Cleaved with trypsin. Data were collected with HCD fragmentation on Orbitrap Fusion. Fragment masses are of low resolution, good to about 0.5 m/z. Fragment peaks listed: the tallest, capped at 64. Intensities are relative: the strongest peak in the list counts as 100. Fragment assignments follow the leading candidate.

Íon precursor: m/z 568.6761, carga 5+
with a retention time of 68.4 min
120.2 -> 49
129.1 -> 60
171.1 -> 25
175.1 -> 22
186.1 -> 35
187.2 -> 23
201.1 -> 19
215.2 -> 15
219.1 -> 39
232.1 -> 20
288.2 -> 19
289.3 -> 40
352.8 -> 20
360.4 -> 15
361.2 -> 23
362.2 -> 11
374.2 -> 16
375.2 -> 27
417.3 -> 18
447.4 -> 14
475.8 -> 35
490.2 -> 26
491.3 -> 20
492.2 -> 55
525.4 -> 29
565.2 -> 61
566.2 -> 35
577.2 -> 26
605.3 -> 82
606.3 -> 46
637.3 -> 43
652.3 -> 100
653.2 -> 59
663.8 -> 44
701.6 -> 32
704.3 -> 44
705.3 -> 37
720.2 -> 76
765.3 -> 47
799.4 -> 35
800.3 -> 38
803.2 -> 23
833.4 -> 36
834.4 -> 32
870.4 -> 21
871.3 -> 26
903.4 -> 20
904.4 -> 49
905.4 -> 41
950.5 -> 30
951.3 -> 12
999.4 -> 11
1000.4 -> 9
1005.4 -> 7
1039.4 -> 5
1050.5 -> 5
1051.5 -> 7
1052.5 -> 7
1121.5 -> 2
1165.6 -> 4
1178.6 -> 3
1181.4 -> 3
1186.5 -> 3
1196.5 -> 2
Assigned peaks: y(1) +R at 175.1, y(3) +VT at 375.2, y(4) +D at 490.2, y(5) +F at 637.3, y(6) +Q at 765.3, y(7)++ +K at 447.4, y(8) +G at 950.5, y(8)++ at 475.8, y(9)++ +V at 525.4, y(10) +E at 1178.6, y(17)+++ at 663.8, y(23)+++ at 903.4, b(2) +MR at 288.2, b(4) +FG at 492.2, b(5) +I at 605.3, b(6) +D at 720.2, b(10) at 1181.4, y(18)-H2O++ at 1051.5, y(20)-H2O++ at 1165.6, b(7)-H2O at 833.4, b(7)-H2O++ or b(3)-H2O at 417.3, parent-H2O^5 at 565.2, imm F at 120.2, y(8) 13C at 951.3
What it could be:
- MRFGIDMNTDHTLEEVGKQFDVTR [confident]
Mods: none | Formula: C121H191N35O40S2 | Calculated mass: 2838.3429 Da | Error: +0.4 ppm | Bond coverage: 16 of 23 | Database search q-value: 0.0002 | Residues the ladder does not order: F3-G4, N8-D10, H11-E14, V22-T23